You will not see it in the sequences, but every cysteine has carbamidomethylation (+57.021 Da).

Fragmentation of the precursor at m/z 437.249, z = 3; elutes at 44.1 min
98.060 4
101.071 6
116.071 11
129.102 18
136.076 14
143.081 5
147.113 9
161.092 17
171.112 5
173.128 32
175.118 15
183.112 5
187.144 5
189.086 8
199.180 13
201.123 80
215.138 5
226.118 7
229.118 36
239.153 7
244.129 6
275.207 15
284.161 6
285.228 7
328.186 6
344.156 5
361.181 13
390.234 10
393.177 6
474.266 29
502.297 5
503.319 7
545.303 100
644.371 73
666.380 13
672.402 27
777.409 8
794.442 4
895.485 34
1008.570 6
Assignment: TSLITQYIDKK
Reliability: very high, 99%
Modifications: none
Molecular formula: C59H100N14O19
Calculated monoisotopic mass: 1308.7289 Da
Explained intensity: 27%
Bonds covered: 9 of 10
Observed mass: 1308.725 Da
Fragment ions: 101.071 Imm-Q, 129.102 y1-H2O, 136.076 Imm-Y, 147.113 y1, 161.092 a2, 189.086 b2, 275.207 y2, 284.161 b3-H2O, 390.234 y3, 393.177 internal TQY, 503.319 y4, 666.380 y5, 777.409 y6-NH3, 794.442 y6, 895.485 y7, 1008.570 y8
Probable second peptide in the scan: DLVALGER (2+, m/z 436.74): 175.118 y1, 229.118 b2, 328.186 b3, 361.181 y3, 474.266 y4, 545.303 y5, 644.371 y6

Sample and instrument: The sample under study is from Schistosoma mansoni. Recorded for this sample: material: esophageal fragment of adult worm; time: adult, 45 days after mouse infection. Protein cleavage by trypsin. Instrument for these spectra: Q Exactive HF.